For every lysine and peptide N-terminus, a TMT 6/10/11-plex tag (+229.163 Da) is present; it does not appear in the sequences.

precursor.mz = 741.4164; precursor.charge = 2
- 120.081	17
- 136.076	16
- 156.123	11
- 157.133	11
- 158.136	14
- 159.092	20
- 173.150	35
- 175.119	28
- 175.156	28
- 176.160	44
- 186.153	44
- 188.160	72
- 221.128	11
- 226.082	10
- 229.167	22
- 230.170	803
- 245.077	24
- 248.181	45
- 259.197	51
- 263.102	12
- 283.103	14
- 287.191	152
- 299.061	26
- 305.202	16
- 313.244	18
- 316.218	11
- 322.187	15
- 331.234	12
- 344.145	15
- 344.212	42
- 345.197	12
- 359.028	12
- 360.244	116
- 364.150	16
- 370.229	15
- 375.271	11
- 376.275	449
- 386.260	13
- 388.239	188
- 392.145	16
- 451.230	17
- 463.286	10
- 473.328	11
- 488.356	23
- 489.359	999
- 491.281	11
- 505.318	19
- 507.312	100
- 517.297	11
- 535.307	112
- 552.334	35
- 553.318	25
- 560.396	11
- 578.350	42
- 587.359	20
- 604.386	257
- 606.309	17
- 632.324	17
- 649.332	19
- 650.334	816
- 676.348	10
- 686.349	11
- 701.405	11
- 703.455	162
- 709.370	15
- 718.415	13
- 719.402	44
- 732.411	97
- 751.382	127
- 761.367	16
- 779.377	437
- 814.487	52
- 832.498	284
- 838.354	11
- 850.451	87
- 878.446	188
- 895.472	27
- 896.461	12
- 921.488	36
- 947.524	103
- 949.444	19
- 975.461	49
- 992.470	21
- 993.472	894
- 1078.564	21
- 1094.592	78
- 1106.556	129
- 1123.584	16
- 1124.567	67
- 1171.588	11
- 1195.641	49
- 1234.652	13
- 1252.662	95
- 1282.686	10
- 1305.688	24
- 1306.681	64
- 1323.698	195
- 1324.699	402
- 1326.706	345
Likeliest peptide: GTFDEVDLK, probability 99%
Theoretical neutral mass: 1480.8179 Da; Precursor mass error: +0.2 ppm; Explained intensity: 75%; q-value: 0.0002; Precursor neutral mass: 1480.818 Da
Fragment annotation: 376.28 [y1] | 489.36 [y2] | 604.39 [y3] | 703.46 [y4] | 832.50 [y5] | 947.52 [y6] | 1094.59 [y7] | 1195.64 [y8] | 287.19 [b1] | 388.24 [b2] | 535.31 [b3] | 650.33 [b4] | 779.38 [b5] | 878.45 [b6] | 993.47 [b7] | 1106.56 [b8] | 587.36 [y3-NH3] | 814.49 [y5-H2O] | 370.23 [b2-H2O] | 517.30 [b3-H2O] | 632.32 [b4-H2O] | 761.37 [b5-H2O] | 975.46 [b7-H2O] | 259.20 [a1] | 360.24 [a2] | 507.31 [a3] | 751.38 [a5] | 850.45 [a6] | 1078.56 [a8] | 732.41 [precursor-H2O(2+)] | 245.08 [internal-DE] | 263.10 [internal-FD] | 344.15 [internal-DEV] | 364.15 [internal-TFD] | 392.15 [internal-FDE] | 120.08 [Imm-F] | 230.17 [intact tag]

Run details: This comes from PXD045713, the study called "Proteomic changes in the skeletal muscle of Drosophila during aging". The sample is from Drosophila melanogaster. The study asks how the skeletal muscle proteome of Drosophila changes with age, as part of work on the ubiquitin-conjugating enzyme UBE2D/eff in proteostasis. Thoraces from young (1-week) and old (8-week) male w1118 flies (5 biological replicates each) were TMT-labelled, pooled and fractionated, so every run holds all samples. Sample details: run type: fraction series; strain: w1118; material: thorax (skeletal muscle), male; mixed conditions: age 1 week and 8 weeks; fraction: 9. The protease here was trypsin. The fragmentation method was HCD, and the measurements were made on Orbitrap Fusion.